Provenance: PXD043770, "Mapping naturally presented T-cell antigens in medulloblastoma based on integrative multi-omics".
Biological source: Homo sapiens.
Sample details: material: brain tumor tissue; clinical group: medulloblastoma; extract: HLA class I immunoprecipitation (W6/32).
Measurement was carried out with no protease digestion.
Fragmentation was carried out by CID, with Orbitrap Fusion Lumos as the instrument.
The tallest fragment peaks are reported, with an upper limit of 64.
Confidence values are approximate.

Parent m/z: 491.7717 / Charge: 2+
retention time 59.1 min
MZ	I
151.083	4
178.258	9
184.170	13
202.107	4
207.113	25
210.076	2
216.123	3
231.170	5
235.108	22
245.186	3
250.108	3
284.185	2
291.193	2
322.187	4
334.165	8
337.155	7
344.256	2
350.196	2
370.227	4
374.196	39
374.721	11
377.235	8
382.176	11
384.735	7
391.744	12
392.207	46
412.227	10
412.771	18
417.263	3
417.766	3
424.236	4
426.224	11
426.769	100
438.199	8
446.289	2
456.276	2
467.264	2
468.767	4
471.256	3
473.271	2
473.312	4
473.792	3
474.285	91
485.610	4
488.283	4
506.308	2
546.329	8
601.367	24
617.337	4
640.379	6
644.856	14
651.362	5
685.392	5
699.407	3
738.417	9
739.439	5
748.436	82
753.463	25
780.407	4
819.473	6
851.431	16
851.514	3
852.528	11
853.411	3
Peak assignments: {"488.283": "y4", "601.367": "y5 +L", "748.436": "y6 +F", "374.721": "y6 2+", "819.473": "y7 +A", "235.108": "b2 +YA", "382.176": "b3 +F", "651.362": "b5 +LR", "780.407": "b6 +E", "426.224": "b7 2+ +A", "471.256": "y4-NH3", "207.113": "a2", "417.263": "internal-FLR"}
Top hit: YAFLREAL (0.99)
Calculated mass: 981.5284 Da
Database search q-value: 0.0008
Protein: Leucine-rich repeat-containing protein 14 (LRRC14, Q15048)
Location: 178-185
Protein's organism: Homo sapiens